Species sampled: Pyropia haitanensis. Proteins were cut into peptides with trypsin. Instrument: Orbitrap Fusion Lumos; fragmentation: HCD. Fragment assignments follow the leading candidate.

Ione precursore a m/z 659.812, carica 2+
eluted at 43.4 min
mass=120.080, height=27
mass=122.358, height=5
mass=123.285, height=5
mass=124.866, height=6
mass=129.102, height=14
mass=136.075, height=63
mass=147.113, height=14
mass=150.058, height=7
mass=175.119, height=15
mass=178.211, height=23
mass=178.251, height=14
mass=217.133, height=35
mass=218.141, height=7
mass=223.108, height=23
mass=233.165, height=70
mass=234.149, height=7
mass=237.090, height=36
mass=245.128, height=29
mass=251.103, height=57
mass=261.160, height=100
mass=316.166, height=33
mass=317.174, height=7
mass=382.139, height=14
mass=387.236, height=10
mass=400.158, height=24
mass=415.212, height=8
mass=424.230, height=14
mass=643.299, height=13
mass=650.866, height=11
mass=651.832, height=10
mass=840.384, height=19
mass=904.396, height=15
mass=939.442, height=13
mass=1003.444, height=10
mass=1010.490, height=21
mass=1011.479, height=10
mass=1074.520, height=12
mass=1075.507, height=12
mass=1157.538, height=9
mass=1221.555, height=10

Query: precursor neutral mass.
That works out to 1317.609 Da: (m/z − 1.00728) × 2.

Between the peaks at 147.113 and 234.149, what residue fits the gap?
The distance between the peaks is 87.036, which fits the residue mass of serine (S), 87.032.

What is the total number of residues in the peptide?
Residues: 12.

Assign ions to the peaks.
m/z 147.113: y1+
m/z 234.149: y2+
m/z 643.299: y5+
m/z 904.396: y8+
m/z 1003.444: y9+
m/z 1221.555: y11+
m/z 245.128: b2+
m/z 316.166: b3+
m/z 129.102: y1-H2O+
m/z 840.384: y8-CH4SO+
m/z 1010.490: y10-CH4SO+
m/z 217.133: a2+
m/z 120.080: imm. F

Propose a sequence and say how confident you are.
PFAVGM(ox)GDFFSK
Est. probability: 99%
Could also be: none close